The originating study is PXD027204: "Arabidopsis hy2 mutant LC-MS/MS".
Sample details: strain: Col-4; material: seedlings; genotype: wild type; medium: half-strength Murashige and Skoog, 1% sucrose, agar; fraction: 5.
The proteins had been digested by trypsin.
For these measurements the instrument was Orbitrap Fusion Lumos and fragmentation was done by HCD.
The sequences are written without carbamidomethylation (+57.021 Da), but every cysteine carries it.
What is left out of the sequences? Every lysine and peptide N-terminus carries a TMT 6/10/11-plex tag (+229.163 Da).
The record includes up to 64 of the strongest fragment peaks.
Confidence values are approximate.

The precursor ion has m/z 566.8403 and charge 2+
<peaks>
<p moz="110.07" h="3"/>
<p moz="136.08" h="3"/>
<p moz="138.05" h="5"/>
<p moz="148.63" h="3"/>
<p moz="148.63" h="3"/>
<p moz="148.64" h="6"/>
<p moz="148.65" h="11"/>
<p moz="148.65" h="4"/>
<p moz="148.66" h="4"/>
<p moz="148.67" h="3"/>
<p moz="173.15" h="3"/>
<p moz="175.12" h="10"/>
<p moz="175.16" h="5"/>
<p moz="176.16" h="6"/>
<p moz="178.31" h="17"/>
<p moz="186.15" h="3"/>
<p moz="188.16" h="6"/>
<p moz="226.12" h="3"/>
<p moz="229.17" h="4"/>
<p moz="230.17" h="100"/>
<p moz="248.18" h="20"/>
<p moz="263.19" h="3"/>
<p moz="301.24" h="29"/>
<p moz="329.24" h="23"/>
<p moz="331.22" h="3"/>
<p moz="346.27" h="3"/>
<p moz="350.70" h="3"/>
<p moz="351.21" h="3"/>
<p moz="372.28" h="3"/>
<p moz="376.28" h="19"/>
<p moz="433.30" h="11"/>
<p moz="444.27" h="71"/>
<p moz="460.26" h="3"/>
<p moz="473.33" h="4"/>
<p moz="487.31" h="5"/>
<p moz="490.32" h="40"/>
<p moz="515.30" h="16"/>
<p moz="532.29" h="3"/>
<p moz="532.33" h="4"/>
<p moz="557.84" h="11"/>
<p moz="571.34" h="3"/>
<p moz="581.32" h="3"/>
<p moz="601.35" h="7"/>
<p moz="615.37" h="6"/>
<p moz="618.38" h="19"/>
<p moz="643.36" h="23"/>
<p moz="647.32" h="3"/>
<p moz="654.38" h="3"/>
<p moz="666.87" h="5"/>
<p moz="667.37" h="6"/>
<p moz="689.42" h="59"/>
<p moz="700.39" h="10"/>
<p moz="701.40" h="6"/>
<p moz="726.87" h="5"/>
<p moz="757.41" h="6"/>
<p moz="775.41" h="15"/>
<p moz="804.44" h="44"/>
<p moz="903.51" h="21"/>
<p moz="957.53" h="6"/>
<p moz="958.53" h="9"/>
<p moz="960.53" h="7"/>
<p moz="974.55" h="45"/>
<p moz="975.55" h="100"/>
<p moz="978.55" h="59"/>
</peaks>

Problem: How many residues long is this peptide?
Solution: Residues: 7.

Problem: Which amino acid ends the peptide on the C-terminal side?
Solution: Lysine (K)

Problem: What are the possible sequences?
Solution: VDAQGGK
Estimated probability: 0.99

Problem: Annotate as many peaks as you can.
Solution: 230.17 intact tag | 301.24 a1 | 329.24 b1 | 376.28 y1 | 433.30 y2 | 444.27 b2 | 487.31 a3 | 490.32 y3 | 515.30 b3 | 557.84 p-H2O²⁺ | 601.35 y4-NH3 | 615.37 a4 | 618.38 y4 | 643.36 b4 | 689.42 y5 | 700.39 b5 | 757.41 b6 | 804.44 y6

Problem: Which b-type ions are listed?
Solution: b1, b2, b3, b4, b5 and b6.

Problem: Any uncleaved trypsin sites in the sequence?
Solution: No site was missed.

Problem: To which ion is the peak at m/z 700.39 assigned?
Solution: The ion observed at m/z 700.39 is b5. It represents the first 5 residues (VDAQG), charge 1+.

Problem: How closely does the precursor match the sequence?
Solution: The computed m/z is 566.8400; the error is therefore +0.6 ppm.